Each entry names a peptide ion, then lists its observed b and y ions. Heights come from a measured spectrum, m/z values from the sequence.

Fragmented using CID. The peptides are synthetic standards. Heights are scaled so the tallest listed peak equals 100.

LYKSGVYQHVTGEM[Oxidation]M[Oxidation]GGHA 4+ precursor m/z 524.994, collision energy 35
mz:171.082; i:1; id:y(4)^2
mz:203.128; i:1; id:b(3)^2
mz:227.114; i:4; id:y(2)
mz:244.600; i:9; id:y(5)^2
mz:246.644; i:1; id:b(4)^2
mz:275.155; i:1; id:b(5)^2
mz:277.155; i:6; id:b(2)
mz:284.135; i:4; id:y(3)
mz:318.117; i:33; id:y(6)^2
mz:324.689; i:2; id:b(6)^2
mz:341.157; i:41; id:y(4)
mz:359.522; i:1; id:b(9)^3
mz:382.639; i:1; id:y(7)^2
mz:386.827; i:1; id:y(11)^3
mz:392.545; i:3; id:b(10)^3
mz:405.250; i:2; id:b(3)
mz:406.221; i:3; id:b(7)^2
mz:411.149; i:3; id:y(8)^2
mz:429.513; i:1; id:y(12)^3
mz:445.235; i:1; id:b(12)^3
mz:461.673; i:4; id:y(9)^2
mz:470.250; i:5; id:b(8)^2
mz:483.868; i:6; id:y(13)^3
mz:488.192; i:65; id:y(5)
mz:488.249; i:65; id:b(13)^3
mz:492.282; i:3; id:b(4)
mz:511.208; i:7; id:y(10)^2
mz:537.261; i:78; id:b(14)^3
mz:538.780; i:8; id:b(9)^2
mz:549.303; i:2; id:b(5)
mz:564.908; i:9; id:y(16)^3
mz:579.737; i:3; id:y(11)^2
mz:586.273; i:44; id:b(15)^3
mz:588.314; i:15; id:b(10)^2
mz:605.280; i:7; id:b(16)^3
mz:607.607; i:18; id:y(17)^3
mz:635.228; i:8; id:y(6)
mz:638.838; i:31; id:b(11)^2
mz:643.766; i:2; id:y(12)^2
mz:648.372; i:5; id:b(6)
mz:667.349; i:21; id:b(12)^2
mz:669.973; i:8; id:b(18)^3
mz:725.298; i:5; id:y(13)^2
mz:731.870; i:100; id:b(13)^2
mz:764.270; i:1; id:y(7)
mz:774.832; i:1; id:y(14)^2
mz:803.343; i:1; id:y(15)^2
mz:805.388; i:44; id:b(14)^2
mz:811.435; i:1; id:b(7)
mz:821.292; i:1; id:y(8)
mz:846.859; i:2; id:y(16)^2
mz:878.905; i:1; id:b(15)^2
mz:907.416; i:1; id:b(16)^2
mz:910.906; i:1; id:y(17)^2
mz:922.339; i:1; id:y(9)
mz:939.493; i:1; id:b(8)
mz:1021.408; i:1; id:y(10)
mz:1076.552; i:1; id:b(9)
mz:1175.621; i:1; id:b(10)
mz:1286.525; i:1; id:y(12)

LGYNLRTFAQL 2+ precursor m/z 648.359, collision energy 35
mz:260.160; i:5; id:y(2)
mz:331.198; i:5; id:y(3)
mz:334.176; i:1; id:b(3)
mz:359.206; i:1; id:b(6)^2
mz:409.730; i:1; id:b(7)^2
mz:448.219; i:5; id:b(4)
mz:478.266; i:2; id:y(4)
mz:483.264; i:1; id:b(8)^2
mz:518.782; i:6; id:b(9)^2
mz:561.303; i:7; id:b(5)
mz:563.306; i:6; id:y(9)^2
mz:579.314; i:5; id:y(5)
mz:582.812; i:100; id:b(10)^2
mz:591.817; i:3; id:y(10)^2
mz:717.404; i:13; id:b(6)
mz:735.415; i:13; id:y(6)
mz:818.452; i:6; id:b(7)
mz:848.499; i:5; id:y(7)
mz:962.542; i:6; id:y(8)
mz:965.520; i:23; id:b(8)
mz:1036.557; i:32; id:b(9)
mz:1125.605; i:1; id:y(9)
mz:1164.616; i:2; id:b(10)
mz:1182.627; i:1; id:y(10)

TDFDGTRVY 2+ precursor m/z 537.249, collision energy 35
mz:182.081; i:42; id:y(1)
mz:217.082; i:49; id:b(2)
mz:281.150; i:18; id:y(2)
mz:298.164; i:1; id:y(5)^2
mz:364.150; i:18; id:b(3)
mz:397.177; i:17; id:b(7)^2
mz:429.211; i:56; id:y(7)^2
mz:437.251; i:43; id:y(3)
mz:446.712; i:47; id:b(8)^2
mz:479.177; i:37; id:b(4)
mz:486.725; i:4; id:y(8)^2
mz:538.298; i:1; id:y(4)
mz:595.320; i:70; id:y(5)
mz:637.246; i:8; id:b(6)
mz:710.347; i:68; id:y(6)
mz:793.348; i:34; id:b(7)
mz:857.415; i:100; id:y(7)
mz:892.416; i:74; id:b(8)
mz:972.442; i:3; id:y(8)

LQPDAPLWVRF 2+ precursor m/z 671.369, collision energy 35
mz:242.150; i:27; id:b(2)
mz:322.187; i:3; id:y(2)
mz:339.203; i:1; id:b(3)
mz:360.713; i:1; id:y(5)^2
mz:409.240; i:1; id:y(6)^2
mz:421.256; i:3; id:y(3)
mz:444.758; i:1; id:y(7)^2
mz:454.230; i:1; id:b(4)
mz:525.267; i:4; id:b(5)
mz:550.798; i:100; id:y(9)^2
mz:588.830; i:4; id:b(10)^2
mz:607.335; i:2; id:y(4)
mz:614.827; i:2; id:y(10)^2
mz:720.419; i:1; id:y(5)
mz:735.404; i:1; id:b(7)
mz:817.472; i:10; id:y(6)
mz:888.509; i:5; id:y(7)
mz:921.483; i:1; id:b(8)
mz:1003.536; i:1; id:y(8)
mz:1020.551; i:2; id:b(9)
mz:1100.589; i:96; id:y(9)
mz:1176.652; i:1; id:b(10)
mz:1228.647; i:1; id:y(10)

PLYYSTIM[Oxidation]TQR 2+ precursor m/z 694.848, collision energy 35
mz:211.144; i:14; id:b(2)
mz:303.178; i:4; id:y(2)
mz:332.676; i:1; id:y(5)^2
mz:374.207; i:40; id:b(3)
mz:383.200; i:1; id:y(6)^2
mz:404.225; i:15; id:y(3)
mz:508.247; i:1; id:y(8)^2
mz:537.271; i:26; id:b(4)
mz:551.261; i:34; id:y(4)
mz:589.779; i:11; id:y(9)^2
mz:624.303; i:13; id:b(5)
mz:646.321; i:3; id:y(10)^2
mz:664.345; i:27; id:y(5)
mz:725.350; i:4; id:b(6)
mz:765.392; i:38; id:y(6)
mz:838.435; i:6; id:b(7)
mz:852.424; i:100; id:y(7)
mz:985.470; i:7; id:b(8)
mz:1015.488; i:82; id:y(8)
mz:1086.518; i:2; id:b(9)
mz:1178.551; i:93; id:y(9)
mz:1214.576; i:4; id:b(10)
mz:1291.635; i:6; id:y(10)

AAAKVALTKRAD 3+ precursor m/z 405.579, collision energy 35
mz:134.045; i:4; id:y(1)
mz:143.081; i:9; id:b(2)
mz:205.082; i:1; id:y(2)
mz:214.119; i:1; id:b(3)
mz:221.145; i:1; id:b(5)^2
mz:245.143; i:1; id:y(4)^2
mz:295.666; i:12; id:y(5)^2
mz:313.205; i:25; id:b(7)^2
mz:342.214; i:2; id:b(4)
mz:352.208; i:13; id:y(6)^2
mz:361.183; i:14; id:y(3)
mz:363.729; i:1; id:b(8)^2
mz:387.727; i:10; id:y(7)^2
mz:437.261; i:27; id:y(8)^2
mz:441.282; i:2; id:b(5)
mz:489.278; i:13; id:y(4)
mz:501.309; i:32; id:y(9)^2
mz:505.827; i:2; id:b(10)^2
mz:512.319; i:24; id:b(6)
mz:536.827; i:100; id:y(10)^2
mz:541.346; i:34; id:b(11)^2
mz:572.346; i:18; id:y(11)^2
mz:590.326; i:15; id:y(5)
mz:625.403; i:5; id:b(7)
mz:703.410; i:3; id:y(6)
mz:726.451; i:1; id:b(8)
mz:774.447; i:4; id:y(7)
mz:854.546; i:1; id:b(9)
mz:873.515; i:3; id:y(8)
mz:1001.610; i:1; id:y(9)

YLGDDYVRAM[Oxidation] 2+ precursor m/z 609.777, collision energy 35
mz:237.090; i:4; id:y(2)
mz:277.155; i:23; id:b(2)
mz:328.165; i:1; id:y(5)^2
mz:334.176; i:3; id:b(3)
mz:385.679; i:1; id:y(6)^2
mz:393.191; i:28; id:y(3)
mz:443.192; i:1; id:y(7)^2
mz:449.203; i:9; id:b(4)
mz:471.703; i:3; id:y(8)^2
mz:492.260; i:22; id:y(4)
mz:527.254; i:2; id:b(9)^2
mz:528.245; i:10; id:y(9)^2
mz:564.230; i:10; id:b(5)
mz:655.323; i:14; id:y(5)
mz:727.293; i:7; id:b(6)
mz:770.350; i:15; id:y(6)
mz:826.362; i:12; id:b(7)
mz:885.377; i:6; id:y(7)
mz:942.399; i:100; id:y(8)
mz:982.463; i:6; id:b(8)
mz:1053.500; i:6; id:b(9)
mz:1055.483; i:2; id:y(9)

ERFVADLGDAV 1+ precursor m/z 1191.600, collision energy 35
mz:361.172; i:1; id:y(4)
mz:433.219; i:1; id:b(3)
mz:474.256; i:1; id:y(5)
mz:532.288; i:1; id:b(4)
mz:589.283; i:5; id:y(6)
mz:603.325; i:3; id:b(5)
mz:660.320; i:1; id:y(7)
mz:718.352; i:68; id:b(6)
mz:759.388; i:1; id:y(8)
mz:831.436; i:3; id:b(7)
mz:888.457; i:2; id:b(8)
mz:906.457; i:3; id:y(9)
mz:1003.484; i:100; id:b(9)
mz:1062.558; i:18; id:y(10)
mz:1074.521; i:7; id:b(10)

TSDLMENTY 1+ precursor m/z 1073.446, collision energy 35
mz:304.114; i:1; id:b(3)
mz:397.172; i:2; id:y(3)
mz:417.198; i:4; id:b(4)
mz:526.214; i:7; id:y(4)
mz:548.238; i:15; id:b(5)
mz:657.255; i:12; id:y(5)
mz:677.281; i:45; id:b(6)
mz:770.339; i:6; id:y(6)
mz:791.324; i:36; id:b(7)
mz:885.366; i:4; id:y(7)
mz:892.372; i:100; id:b(8)
mz:972.398; i:1; id:y(8)

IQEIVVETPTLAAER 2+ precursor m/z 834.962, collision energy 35
mz:242.150; i:2; id:b(2)
mz:304.162; i:2; id:y(2)
mz:371.193; i:16; id:b(3)
mz:375.199; i:6; id:y(3)
mz:446.236; i:9; id:y(4)
mz:484.277; i:13; id:b(4)
mz:559.320; i:1; id:y(5)
mz:583.345; i:37; id:b(5)
mz:660.367; i:2; id:y(6)
mz:682.413; i:41; id:b(6)
mz:714.391; i:6; id:y(13)^2
mz:757.420; i:88; id:y(7)
mz:778.420; i:2; id:y(14)^2
mz:811.456; i:40; id:b(7)
mz:858.468; i:86; id:y(8)
mz:912.504; i:27; id:b(8)
mz:987.511; i:94; id:y(9)
mz:1009.556; i:2; id:b(9)
mz:1086.579; i:100; id:y(10)
mz:1110.604; i:2; id:b(10)
mz:1185.647; i:53; id:y(11)
mz:1223.688; i:9; id:b(11)
mz:1294.725; i:6; id:b(12)
mz:1298.731; i:11; id:y(12)
mz:1365.762; i:2; id:b(13)
mz:1427.774; i:17; id:y(13)
mz:1494.805; i:2; id:b(14)

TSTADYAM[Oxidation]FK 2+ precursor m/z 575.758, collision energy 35
mz:189.087; i:15; id:b(2)
mz:290.135; i:5; id:b(3)
mz:294.181; i:15; id:y(2)
mz:338.162; i:1; id:y(5)^2
mz:361.172; i:14; id:b(4)
mz:431.194; i:12; id:y(7)^2
mz:441.217; i:29; id:y(3)
mz:476.199; i:25; id:b(5)
mz:481.718; i:66; id:y(8)^2
mz:512.254; i:41; id:y(4)
mz:525.234; i:22; id:y(9)^2
mz:639.262; i:10; id:b(6)
mz:675.317; i:47; id:y(5)
mz:710.299; i:13; id:b(7)
mz:790.344; i:78; id:y(6)
mz:857.335; i:9; id:b(8)
mz:861.381; i:79; id:y(7)
mz:962.429; i:100; id:y(8)
mz:1004.403; i:8; id:b(9)
mz:1049.461; i:3; id:y(9)

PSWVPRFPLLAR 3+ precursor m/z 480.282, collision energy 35
mz:175.119; i:1; id:y(1)
mz:180.124; i:1; id:y(3)^2
mz:185.092; i:7; id:b(2)
mz:236.666; i:1; id:y(4)^2
mz:246.156; i:1; id:y(2)
mz:285.192; i:1; id:y(5)^2
mz:359.240; i:2; id:y(3)
mz:362.200; i:1; id:b(6)^2
mz:371.171; i:5; id:b(3)
mz:435.735; i:1; id:b(7)^2
mz:436.777; i:2; id:y(7)^2
mz:470.240; i:6; id:b(4)
mz:472.324; i:2; id:y(4)
mz:484.261; i:1; id:b(8)^2
mz:485.303; i:4; id:y(8)^2
mz:534.837; i:25; id:y(9)^2
mz:540.803; i:1; id:b(9)^2
mz:567.293; i:1; id:b(5)
mz:569.377; i:3; id:y(5)
mz:597.345; i:1; id:b(10)^2
mz:627.877; i:100; id:y(10)^2
mz:632.864; i:1; id:b(11)^2
mz:671.393; i:74; id:y(11)^2
mz:716.445; i:4; id:y(6)
mz:723.394; i:1; id:b(6)
mz:870.462; i:1; id:b(7)
mz:1080.599; i:1; id:b(9)

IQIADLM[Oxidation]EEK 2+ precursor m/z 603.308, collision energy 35
mz:242.150; i:35; id:b(2)
mz:276.155; i:1; id:y(2)
mz:355.234; i:12; id:b(3)
mz:405.198; i:2; id:y(3)
mz:426.194; i:5; id:y(7)^2
mz:426.271; i:5; id:b(4)
mz:482.736; i:1; id:y(8)^2
mz:541.298; i:3; id:b(5)
mz:546.766; i:8; id:y(9)^2
mz:552.233; i:5; id:y(4)
mz:654.382; i:2; id:b(6)
mz:665.317; i:7; id:y(5)
mz:780.344; i:16; id:y(6)
mz:801.417; i:2; id:b(7)
mz:851.382; i:49; id:y(7)
mz:930.460; i:2; id:b(8)
mz:964.466; i:100; id:y(8)
mz:1059.503; i:2; id:b(9)
mz:1092.524; i:1; id:y(9)

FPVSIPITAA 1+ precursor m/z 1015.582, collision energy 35
mz:344.197; i:4; id:b(3)
mz:375.224; i:1; id:y(4)
mz:431.229; i:4; id:b(4)
mz:472.277; i:100; id:y(5)
mz:544.313; i:41; id:b(5)
mz:585.361; i:7; id:y(6)
mz:641.366; i:5; id:b(6)
mz:672.393; i:4; id:y(7)
mz:754.450; i:17; id:b(7)
mz:771.461; i:1; id:y(8)
mz:855.497; i:10; id:b(8)
mz:868.514; i:2; id:y(9)
mz:926.535; i:18; id:b(9)